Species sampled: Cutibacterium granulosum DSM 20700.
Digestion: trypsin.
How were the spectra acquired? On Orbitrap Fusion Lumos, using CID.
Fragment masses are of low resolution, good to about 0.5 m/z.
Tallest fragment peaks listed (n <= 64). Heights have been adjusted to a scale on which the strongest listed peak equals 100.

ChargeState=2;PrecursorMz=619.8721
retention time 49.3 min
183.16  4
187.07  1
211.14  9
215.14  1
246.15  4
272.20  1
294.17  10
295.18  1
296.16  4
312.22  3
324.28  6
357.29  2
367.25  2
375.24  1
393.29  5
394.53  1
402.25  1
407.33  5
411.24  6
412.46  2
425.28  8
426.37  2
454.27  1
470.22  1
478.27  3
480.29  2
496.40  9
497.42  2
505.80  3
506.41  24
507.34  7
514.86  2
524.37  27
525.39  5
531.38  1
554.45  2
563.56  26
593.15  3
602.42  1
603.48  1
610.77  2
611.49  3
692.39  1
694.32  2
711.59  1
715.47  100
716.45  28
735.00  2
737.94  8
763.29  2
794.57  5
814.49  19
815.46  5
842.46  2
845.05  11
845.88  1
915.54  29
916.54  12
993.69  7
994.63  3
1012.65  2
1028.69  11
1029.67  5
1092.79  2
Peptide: LPITVPSGVEVK
Assignment confidence: 0.99
Lower-ranked matches: n/a
Modifications: none | Formula: C57H99N13O17 | Calculated mass: 1237.7282 Da | Intensity explained: 77% | Bonds covered: 8 of 11 | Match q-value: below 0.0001 | Taxon: Cutibacterium granulosum | Order not shown by the fragments: P6-S7, G8-V9, V11-K12
Fragment ions: 183.16 [a2+]; 211.14 [b2+]; 246.15 [y2+]; 296.16 [a3+]; 324.28 [b3+]; 357.29 [y3-H2O+]; 375.24 [y3+]; 407.33 [b4-H2O+]; 425.28 [b4+]; 426.37 [b4+ isotope]; 496.40 [a5+]; 506.41 [b5-H2O+]; 514.86 [y10++]; 524.37 [b5+]; 525.39 [b5+ isotope]; 531.38 [y5+]; 563.56 [y11++]; 715.47 [y7+]; 716.45 [y7+ isotope]; 814.49 [y8+]; 815.46 [y8+ isotope]; 915.54 [y9+]; 916.54 [y9+ isotope]; 993.69 [b10+]; 994.63 [b10+ isotope]; 1028.69 [y10+]; 1029.67 [y10+ isotope]